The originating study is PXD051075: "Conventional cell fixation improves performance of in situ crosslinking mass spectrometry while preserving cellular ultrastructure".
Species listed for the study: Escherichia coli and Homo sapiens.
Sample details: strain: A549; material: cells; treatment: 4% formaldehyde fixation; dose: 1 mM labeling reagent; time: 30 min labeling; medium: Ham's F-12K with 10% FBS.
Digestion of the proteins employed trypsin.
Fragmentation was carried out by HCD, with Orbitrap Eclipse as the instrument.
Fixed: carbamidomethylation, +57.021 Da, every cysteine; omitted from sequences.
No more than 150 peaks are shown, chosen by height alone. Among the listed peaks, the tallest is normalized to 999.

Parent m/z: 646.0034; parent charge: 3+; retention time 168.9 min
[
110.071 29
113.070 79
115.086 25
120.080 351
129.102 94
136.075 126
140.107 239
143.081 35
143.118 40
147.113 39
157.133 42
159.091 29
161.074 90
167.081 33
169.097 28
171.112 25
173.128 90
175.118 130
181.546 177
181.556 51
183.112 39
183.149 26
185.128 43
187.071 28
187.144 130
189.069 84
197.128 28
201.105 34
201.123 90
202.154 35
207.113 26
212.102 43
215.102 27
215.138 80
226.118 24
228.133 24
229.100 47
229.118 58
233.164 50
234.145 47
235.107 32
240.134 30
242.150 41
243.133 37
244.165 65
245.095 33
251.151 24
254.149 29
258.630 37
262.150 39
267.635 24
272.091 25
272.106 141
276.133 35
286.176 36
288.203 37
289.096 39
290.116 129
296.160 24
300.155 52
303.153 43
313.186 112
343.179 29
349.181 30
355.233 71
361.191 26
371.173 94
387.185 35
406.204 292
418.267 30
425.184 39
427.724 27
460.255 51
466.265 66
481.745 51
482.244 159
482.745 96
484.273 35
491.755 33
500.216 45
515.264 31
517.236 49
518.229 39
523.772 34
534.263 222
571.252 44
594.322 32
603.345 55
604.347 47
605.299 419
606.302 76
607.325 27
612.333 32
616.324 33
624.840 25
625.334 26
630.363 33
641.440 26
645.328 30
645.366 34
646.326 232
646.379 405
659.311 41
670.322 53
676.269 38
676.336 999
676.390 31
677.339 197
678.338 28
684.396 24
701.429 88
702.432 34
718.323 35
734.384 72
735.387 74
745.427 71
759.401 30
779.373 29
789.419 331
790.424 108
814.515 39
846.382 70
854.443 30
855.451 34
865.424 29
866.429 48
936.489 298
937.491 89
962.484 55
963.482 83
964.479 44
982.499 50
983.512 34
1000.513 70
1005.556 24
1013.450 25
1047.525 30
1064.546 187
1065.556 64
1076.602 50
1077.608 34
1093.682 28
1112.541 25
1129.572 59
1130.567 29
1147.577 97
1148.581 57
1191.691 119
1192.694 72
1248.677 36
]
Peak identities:
- 115.086: internal-AA-CO
- 120.080: imm(F)
- 143.081: internal-AA
- 143.118: internal-GL-CO
- 157.133: internal-IA-CO
- 161.074: a(2)
- 171.112: internal-GL
- 173.128: internal-TV-CO
- 175.118: y(1)
- 183.112: internal-TV-H2O
- 185.128: internal-IA
- 187.071: internal-EG
- 189.069: b(2)
- 201.123: internal-TV
- 229.118: internal-VE
- 258.630: y(5)-H2O^2
- 262.150: y(2)
- 267.635: y(5)^2
- 272.106: b(3)-H2O
- 276.133: internal-QF
- 290.116: b(3)
- 300.155: internal-EGL
- 303.153: y(6)^2
- 313.186: internal-K[Propionyl]Q
- 349.181: y(3)
- 355.233: internal-GLK[Propionyl]
- 371.173: b(4)-H2O
- 387.185: internal-TVEG
- 406.204: y(4)
- 427.724: b(8)-H2O^2
- 460.255: internal-K[Propionyl]QF
- 484.273: internal-EGLK[Propionyl]
- 491.755: b(9)-H2O^2
- 500.216: b(5)-H2O
- 517.236: y(5)-NH3
- 518.229: b(5)
- 523.772: y(10)-H2O^2
- 534.263: y(5)
- 605.299: y(6)
- 606.302: y(6) 13C
- 616.324: y(11)-NH3^2
- 624.840: y(11)^2
- 659.311: y(7)-NH3
- 670.322: b(7)-H2O
- 676.336: y(7)
- 677.339: y(7) 13C
- 678.338: y(7) 13C2
- 789.419: y(8)
- 790.424: y(8) 13C
- 854.443: b(8)-H2O
- 936.489: y(9)
- 937.491: y(9) 13C
- 982.499: b(9)-H2O
- 1000.513: b(9)
- 1047.525: y(10)-NH3
- 1064.546: y(10)
- 1065.556: y(10) 13C
- 1129.572: b(10)-H2O
- 1130.567: b(10)-H2O 13C
- 1147.577: b(10)
- 1148.581: b(10) 13C
- 1248.677: y(11)
Candidates:
- GMTVEGLK[Propionyl]QFIAAQGSSR | highly likely
Mods: propionylation on K8 | Formula: C83H138N24O27S | Monoisotopic mass: 1934.9884 Da | Precursor error: -0.0 ppm | From protein: Bifunctional glutamate/proline--tRNA ligase (EPRS1, P07814) | Protein's organism: Homo sapiens | Precursor neutral mass: 1934.988 Da | Residues whose order the peaks leave open: G1-M2, V4-E5, G6-L7